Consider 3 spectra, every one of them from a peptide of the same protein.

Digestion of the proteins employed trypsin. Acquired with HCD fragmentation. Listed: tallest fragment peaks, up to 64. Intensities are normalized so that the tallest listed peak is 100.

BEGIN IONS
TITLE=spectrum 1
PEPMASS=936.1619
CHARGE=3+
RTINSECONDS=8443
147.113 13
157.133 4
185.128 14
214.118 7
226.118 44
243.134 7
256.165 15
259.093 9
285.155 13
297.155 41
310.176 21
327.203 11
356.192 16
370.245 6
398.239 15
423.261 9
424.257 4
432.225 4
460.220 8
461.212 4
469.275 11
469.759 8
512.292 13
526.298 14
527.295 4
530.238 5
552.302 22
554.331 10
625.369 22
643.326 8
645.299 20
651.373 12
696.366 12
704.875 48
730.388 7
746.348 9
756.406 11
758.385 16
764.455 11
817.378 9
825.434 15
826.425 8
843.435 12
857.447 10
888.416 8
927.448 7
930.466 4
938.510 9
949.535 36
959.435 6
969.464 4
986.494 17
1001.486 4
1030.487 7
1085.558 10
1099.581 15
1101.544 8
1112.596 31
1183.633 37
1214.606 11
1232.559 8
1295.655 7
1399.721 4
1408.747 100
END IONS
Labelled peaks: 147.113 (y1), 310.176 (y2), 423.261 (y3), 552.302 (y4), 651.373 (y5), 764.455 (y6), 949.535 (y8), 1112.596 (y9), 1183.633 (y10), 1408.747 (y12), 704.875 (y12++), 185.128 (b2), 256.165 (b3), 327.203 (b4), 398.239 (b5), 469.275 (b6), 526.298 (b7), 625.369 (b8), 756.406 (b9), 843.435 (b10), 1085.558 (b12), 1214.606 (b13), 696.366 (y12-NH3++), 825.434 (b10-H2O), 938.510 (b11-H2O), 157.133 (a2), 370.245 (a5), 214.118 (internal-AAA), 226.118 (internal-PQ), 243.134 (internal-LE), 259.093 (internal-EE), 285.155 (internal-AAAA), 297.155 (internal-PQA), 460.220 (internal-PQAY), 645.299 (internal-PQAYGQ)
Possible identities: {"IAAAAAGVMSLEEALPQAYGQLVEIYK": 0.99}

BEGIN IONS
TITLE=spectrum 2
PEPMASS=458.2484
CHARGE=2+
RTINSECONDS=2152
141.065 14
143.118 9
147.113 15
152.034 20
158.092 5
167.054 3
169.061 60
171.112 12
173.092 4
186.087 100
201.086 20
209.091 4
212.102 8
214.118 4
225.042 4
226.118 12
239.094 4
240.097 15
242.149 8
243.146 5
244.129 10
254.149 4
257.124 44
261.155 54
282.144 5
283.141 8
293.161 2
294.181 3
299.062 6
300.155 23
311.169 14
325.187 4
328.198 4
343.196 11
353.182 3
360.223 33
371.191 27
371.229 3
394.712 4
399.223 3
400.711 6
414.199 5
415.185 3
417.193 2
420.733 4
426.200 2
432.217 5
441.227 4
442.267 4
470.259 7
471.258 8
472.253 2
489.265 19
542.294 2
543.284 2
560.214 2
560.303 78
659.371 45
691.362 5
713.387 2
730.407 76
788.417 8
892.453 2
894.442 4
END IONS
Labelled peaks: 147.113 (y1), 261.155 (y2), 360.223 (y3), 489.265 (y4), 560.303 (y5), 659.371 (y6), 730.407 (y7), 186.087 (b2), 257.124 (b3), 243.146 (y2-H2O), 244.129 (y2-NH3), 343.196 (y3-NH3), 471.258 (y4-H2O), 542.294 (y5-H2O), 713.387 (y7-NH3), 420.733 (y8-H2O++), 169.061 (b2-NH3), 240.097 (b3-NH3), 158.092 (a2), 143.118 (internal-AV-CO), 171.112 (internal-AV), 173.092 (internal-AE-CO), 201.086 (internal-AE), 214.118 (internal-VN), 242.149 (internal-AVA), 282.144 (internal-VAE-H2O), 300.155 (internal-VAE), 371.191 (internal-AVAE), 399.223 (internal-VAEV), 414.199 (internal-AEVN)
Possible identities: {"GQAVAEVNK": 0.99}

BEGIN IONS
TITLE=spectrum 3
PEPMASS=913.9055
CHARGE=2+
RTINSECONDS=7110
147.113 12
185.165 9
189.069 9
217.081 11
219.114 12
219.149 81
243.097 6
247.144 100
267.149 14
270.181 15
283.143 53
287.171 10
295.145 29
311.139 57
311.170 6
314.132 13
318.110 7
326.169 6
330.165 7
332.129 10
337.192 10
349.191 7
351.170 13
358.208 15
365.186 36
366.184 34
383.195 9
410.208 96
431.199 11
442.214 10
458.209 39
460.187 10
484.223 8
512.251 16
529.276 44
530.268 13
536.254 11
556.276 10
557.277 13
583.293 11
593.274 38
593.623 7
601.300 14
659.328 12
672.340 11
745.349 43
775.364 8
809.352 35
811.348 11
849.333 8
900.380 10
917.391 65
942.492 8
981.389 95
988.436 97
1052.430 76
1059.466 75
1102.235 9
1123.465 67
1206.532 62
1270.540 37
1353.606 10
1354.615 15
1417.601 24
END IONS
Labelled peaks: 147.113 (y1), 351.170 (y3), 536.254 (y5), 593.274 (y6), 809.352 (y8), 981.389 (y10), 1052.430 (y11), 1123.465 (y12), 1270.540 (y13), 1417.601 (y14), 247.144 (b2), 410.208 (b3), 557.277 (b4), 287.171 (y3-CH4SO), 358.208 (y4-CH4SO), 529.276 (y6-CH4SO), 745.349 (y8-CH4SO), 917.391 (y10-CH4SO), 988.436 (y11-CH4SO), 1059.466 (y12-CH4SO), 1206.532 (y13-CH4SO), 1353.606 (y14-CH4SO), 219.149 (a2), 217.081 (internal-SE), 219.114 (internal-FA), 267.149 (internal-FF-CO), 283.143 (internal-YF-CO), 295.145 (internal-FF), 311.139 (internal-YF), 366.184 (internal-FFA), 458.209 (internal-YFF), 1354.615 (y14-CH4SO isotope)
Possible identities: {"FVYFFAAGDSEGNAGM[+15.9949]K": 0.99}

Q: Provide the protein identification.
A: Pyruvate, phosphate dikinase (ppdK, Q6MNT6, Bdellovibrio bacteriovorus).

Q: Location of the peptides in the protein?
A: FVYFFAAGDSEGNAGMK (20-36), IAAAAAGVMSLEEALPQAYGQLVEIYK (313-339), GQAVAEVNK (745-753).

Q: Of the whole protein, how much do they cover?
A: 53 of 903 residues, which is 6%.